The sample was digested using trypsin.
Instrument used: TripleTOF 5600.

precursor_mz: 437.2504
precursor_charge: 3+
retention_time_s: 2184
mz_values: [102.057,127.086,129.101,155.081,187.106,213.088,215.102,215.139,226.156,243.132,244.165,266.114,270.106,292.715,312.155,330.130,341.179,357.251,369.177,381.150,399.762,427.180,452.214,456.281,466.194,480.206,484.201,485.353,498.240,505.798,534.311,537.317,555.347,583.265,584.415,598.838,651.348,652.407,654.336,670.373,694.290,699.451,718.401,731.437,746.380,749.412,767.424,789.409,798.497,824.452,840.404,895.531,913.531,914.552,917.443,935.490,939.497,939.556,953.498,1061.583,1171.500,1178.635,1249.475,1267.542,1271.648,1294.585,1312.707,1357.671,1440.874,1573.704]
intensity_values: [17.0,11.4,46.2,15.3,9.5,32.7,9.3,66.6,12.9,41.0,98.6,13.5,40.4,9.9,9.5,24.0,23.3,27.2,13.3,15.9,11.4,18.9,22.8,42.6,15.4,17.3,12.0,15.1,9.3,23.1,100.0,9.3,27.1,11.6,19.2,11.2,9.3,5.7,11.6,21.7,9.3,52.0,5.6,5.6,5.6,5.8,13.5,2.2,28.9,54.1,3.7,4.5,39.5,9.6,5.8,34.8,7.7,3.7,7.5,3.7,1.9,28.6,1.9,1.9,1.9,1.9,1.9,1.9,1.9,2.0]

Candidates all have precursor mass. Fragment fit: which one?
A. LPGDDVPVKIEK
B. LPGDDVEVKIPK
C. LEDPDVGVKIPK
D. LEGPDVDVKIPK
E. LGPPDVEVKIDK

Candidate D: LEGPDVDVKIPK. The matched b and y ions number 1 for A, 7 for B, 9 for C, 14 for D and 2 for E.

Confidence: very strong
Fragment matches: 244.17 [y2]; 357.25 [y3]; 485.35 [y4]; 584.42 [y5]; 292.72 [y5^2]; 699.45 [y6]; 798.50 [y7]; 399.76 [y7^2]; 913.53 [y8]; 505.80 [y9^2]; 534.31 [y10^2]; 598.84 [y11^2]; 243.13 [b2]; 953.50 [b9]; 226.16 [y2-H2O]; 895.53 [y8-H2O]; 1178.64 [y11-H2O]; 935.49 [b9-H2O]; 215.14 [a2]; 127.09 [int(GP-CO)]; 155.08 [int(GP)]; 213.09 [int(PD)]; 215.10 [int(DV)]; 312.16 [int(PDV)]; 330.13 [int(DVD)]; 369.18 [int(GPDV)]; 456.28 [int(DVKI)]; 102.06 [immonium E]